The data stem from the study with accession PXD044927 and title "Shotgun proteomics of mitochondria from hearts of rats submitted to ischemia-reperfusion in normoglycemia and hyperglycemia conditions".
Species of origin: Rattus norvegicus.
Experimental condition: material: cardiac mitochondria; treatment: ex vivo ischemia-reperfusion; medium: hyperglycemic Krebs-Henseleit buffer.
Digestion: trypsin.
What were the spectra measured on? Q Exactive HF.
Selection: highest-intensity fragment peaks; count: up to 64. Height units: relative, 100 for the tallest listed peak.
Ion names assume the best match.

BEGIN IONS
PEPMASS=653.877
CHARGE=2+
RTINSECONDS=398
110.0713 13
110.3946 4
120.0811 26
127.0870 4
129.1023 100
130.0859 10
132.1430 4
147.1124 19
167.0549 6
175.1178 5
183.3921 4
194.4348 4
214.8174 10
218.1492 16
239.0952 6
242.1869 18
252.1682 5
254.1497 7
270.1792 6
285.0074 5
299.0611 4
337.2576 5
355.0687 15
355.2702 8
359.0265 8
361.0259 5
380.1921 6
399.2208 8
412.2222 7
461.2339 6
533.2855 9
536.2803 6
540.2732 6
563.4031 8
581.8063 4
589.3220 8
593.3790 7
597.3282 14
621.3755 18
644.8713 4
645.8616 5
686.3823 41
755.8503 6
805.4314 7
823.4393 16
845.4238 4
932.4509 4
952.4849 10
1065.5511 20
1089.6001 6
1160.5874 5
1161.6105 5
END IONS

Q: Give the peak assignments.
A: y1 +K = 147.1124; y2 +A = 218.1492; y4 +NE = 461.2339; y5 +K = 589.3220; y6 +P = 686.3823; y7 +H = 823.4393; y7++ = 412.2222; y8 +E = 952.4849; y9 +L = 1065.5511; y9++ = 533.2855; y10++ +K = 597.3282; b2 +LK = 242.1869; b3 +L = 355.2702; b5 +EH = 621.3755; b9 = 1089.6001; y1-H2O = 129.1023; y1-NH3 = 130.0859; y7-H2O = 805.4314; b3-H2O = 337.2576; a5 = 593.3790; precursor-H2O++ = 644.8713; internal-LEH = 380.1921; internal-PKNEA = 540.2732; Imm-H = 110.0713

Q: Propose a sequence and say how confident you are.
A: LKLEHPKNEAK
Est. probability: 99%

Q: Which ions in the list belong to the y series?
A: y1, y2, y4, y5, y6, y7, y8, y9 and y10.

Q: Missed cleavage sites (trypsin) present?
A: Total missed: 2 (after K2 and K7).

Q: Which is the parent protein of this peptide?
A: [Pyruvate dehydrogenase [acetyl-transferring]]-phosphatase 1, mitochondrial (Pdp1, O88483), residues 325 to 335.